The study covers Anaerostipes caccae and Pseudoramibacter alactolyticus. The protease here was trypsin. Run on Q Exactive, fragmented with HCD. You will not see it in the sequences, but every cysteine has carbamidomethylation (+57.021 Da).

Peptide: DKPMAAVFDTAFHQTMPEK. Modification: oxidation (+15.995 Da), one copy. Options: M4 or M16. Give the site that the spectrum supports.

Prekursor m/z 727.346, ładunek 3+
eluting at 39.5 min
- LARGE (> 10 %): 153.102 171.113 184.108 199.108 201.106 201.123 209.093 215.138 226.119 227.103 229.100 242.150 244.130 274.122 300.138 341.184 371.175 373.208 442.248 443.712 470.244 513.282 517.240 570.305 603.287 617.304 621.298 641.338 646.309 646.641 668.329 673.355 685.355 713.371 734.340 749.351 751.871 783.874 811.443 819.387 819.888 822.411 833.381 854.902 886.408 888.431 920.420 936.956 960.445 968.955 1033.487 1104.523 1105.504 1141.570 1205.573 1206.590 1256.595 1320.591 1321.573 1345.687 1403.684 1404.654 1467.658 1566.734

M16 accounts for y15++ at 854.902, y7 at 886.408 and y12 at 1467.658, which M4 cannot do. The modification is assigned to M16: DKPMAAVFDTAFHQTM(+15.99)PEK.

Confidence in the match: 99%
Ions assigned:
226.119 → b2-H2O
968.955 → y17++
371.175 → int PMAA
854.902 → y15++
373.208 → y3
300.138 → int PMA
201.106 → int PM-CO
229.100 → int PM
1467.658 → y12
920.420 → y16++
886.408 → y7
470.244 → int PMAAV
244.130 → b2
227.103 → b2-NH3
1320.591 → y11
936.956 → y17-CH4SO++
1104.523 → y9
1256.595 → y11-CH4SO
646.641 → y17+++ isotope
734.340 → y12++
1033.487 → y8
819.888 → y14++ isotope
242.150 → int AAV
822.411 → y7-CH4SO
1141.570 → y10-CH4SO
749.351 → y6
171.113 → int AV
646.309 → y17+++
274.122 → int MAA
517.240 → y8++
888.431 → y16-CH4SO++
1205.573 → y10
685.355 → y6-CH4SO
713.371 → b7
1566.734 → y13
603.287 → y10++
621.298 → y5
819.387 → y14++
783.874 → y13++
443.712 → y7++
341.184 → b3
751.871 → y13-CH4SO++
960.445 → y17-NH3++